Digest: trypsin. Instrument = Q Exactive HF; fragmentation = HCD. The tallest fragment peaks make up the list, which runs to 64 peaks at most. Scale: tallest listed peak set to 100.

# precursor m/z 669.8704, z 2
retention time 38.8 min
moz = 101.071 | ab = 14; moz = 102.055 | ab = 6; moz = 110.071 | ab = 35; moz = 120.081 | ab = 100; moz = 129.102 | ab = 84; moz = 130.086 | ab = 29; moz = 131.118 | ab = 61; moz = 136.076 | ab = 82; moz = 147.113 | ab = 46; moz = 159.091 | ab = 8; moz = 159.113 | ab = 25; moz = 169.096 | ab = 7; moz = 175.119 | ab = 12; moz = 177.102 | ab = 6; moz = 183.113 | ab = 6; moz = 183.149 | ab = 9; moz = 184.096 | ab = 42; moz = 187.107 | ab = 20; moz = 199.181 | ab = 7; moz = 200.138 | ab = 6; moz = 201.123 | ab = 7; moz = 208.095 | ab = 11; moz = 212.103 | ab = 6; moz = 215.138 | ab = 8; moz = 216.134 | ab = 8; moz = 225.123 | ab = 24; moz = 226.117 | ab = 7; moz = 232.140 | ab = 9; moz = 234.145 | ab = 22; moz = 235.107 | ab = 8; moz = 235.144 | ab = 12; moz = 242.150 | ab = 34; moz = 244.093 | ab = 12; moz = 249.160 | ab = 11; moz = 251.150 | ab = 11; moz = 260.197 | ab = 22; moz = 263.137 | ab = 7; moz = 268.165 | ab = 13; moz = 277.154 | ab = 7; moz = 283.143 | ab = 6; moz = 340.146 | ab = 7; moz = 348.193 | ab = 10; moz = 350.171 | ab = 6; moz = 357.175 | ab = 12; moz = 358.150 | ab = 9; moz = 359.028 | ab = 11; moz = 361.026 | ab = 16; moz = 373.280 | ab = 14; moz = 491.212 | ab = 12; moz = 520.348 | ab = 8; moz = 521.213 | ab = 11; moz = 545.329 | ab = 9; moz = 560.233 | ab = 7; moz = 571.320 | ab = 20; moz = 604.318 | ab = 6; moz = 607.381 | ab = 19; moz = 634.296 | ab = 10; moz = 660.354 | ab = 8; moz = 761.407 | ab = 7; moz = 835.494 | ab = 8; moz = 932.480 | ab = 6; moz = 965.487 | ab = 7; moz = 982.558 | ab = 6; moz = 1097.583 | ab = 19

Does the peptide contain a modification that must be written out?
Yep: succinylation on K5.

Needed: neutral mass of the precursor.
1337.726 Da; that is (m/z − 1.00728) times 2.

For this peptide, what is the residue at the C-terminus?
K, lysine.

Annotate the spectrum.
- 147.113: y1
- 260.197: y2
- 373.280: y3
- 520.348: y4
- 607.381: y5
- 835.494: y6
- 982.558: y7
- 1097.583: y8
- 242.150: b2
- 357.175: b3
- 129.102: y1-H2O
- 130.086: y1-NH3
- 604.318: y9-H2O++
- 225.123: b2-NH3
- 340.146: b3-NH3
- 348.193: SFL internal
- 491.212: DFK(+100.02) internal
- 101.071: Q immonium
- 120.081: F immonium

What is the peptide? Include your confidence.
{"LQDFK(+100.02)SFLLK": "confident"}

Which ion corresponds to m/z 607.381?
Ion y5 is the peak at m/z 607.381: the last 5 residues (SFLLK), charge 1+.

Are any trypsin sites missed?
No.

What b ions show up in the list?
b2 and b3.

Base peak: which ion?
The peak at m/z 120.081 is F immonium: the immonium ion of phenylalanine.